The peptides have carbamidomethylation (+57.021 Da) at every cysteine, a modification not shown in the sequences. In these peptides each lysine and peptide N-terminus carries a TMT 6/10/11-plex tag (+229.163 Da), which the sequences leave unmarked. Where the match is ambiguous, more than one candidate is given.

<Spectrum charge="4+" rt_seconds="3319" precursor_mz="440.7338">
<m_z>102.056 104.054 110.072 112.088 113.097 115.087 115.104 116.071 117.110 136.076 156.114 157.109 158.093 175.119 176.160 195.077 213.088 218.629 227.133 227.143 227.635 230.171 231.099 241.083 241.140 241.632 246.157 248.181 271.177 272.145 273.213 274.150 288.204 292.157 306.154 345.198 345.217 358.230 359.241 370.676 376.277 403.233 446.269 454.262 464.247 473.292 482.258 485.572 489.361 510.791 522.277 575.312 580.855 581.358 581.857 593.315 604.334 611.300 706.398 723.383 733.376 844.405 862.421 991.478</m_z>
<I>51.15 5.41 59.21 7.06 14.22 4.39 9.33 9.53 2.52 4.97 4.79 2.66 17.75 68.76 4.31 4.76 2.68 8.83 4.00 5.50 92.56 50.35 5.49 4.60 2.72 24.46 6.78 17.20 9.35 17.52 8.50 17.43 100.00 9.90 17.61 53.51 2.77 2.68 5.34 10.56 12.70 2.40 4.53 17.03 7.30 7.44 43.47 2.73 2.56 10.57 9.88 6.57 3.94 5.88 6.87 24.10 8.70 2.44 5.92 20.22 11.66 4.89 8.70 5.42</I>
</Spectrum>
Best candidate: N[Deamidated]HEEEMKDLR (very high, 99%)
Modifications: deamidation on N1
Molecular formula: C68[13C]8H124N18[15N]2O25S
Precursor mass error: +4.8 ppm
Matched intensity: 61%
Cleavages seen: 8 of 9
Protein match: Keratin, type I cytoskeletal 10 (KRT10, P13645)
Position in protein: 286-295
Organism: Homo sapiens
Residues the ladder does not order: M6-K7
Fragment ions: imm. E 102.056 | imm. M 104.054 | imm. H 110.072 | imm. R-NH3 112.088 | y1-H2O 157.109 | y1-NH3 158.093 | y1 175.119 | tag ion 230.171 | b2^2+ 241.632 | y2-NH3 271.177 | y2 288.204 | b3^2+ 306.154 | b1 345.198 | b4^2+ 370.676 | y3 403.233 | y5^2+ 446.269 | a2 454.262 | b2-H2O 464.247 | KD internal 473.292 | b2 482.258 | y6^2+ 510.791 | y7^2+ 575.312 | MKD internal 604.334 | b3 611.300 | EMKD internal 733.376

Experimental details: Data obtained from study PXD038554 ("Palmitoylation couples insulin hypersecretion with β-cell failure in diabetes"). The sample originates from Mus musculus. Conditions of this sample: material: pancreatic islets; extract: acyl-RAC palmitoylated protein enrichment. Digestion enzyme: trypsin. Spectra were acquired on Q Exactive HF.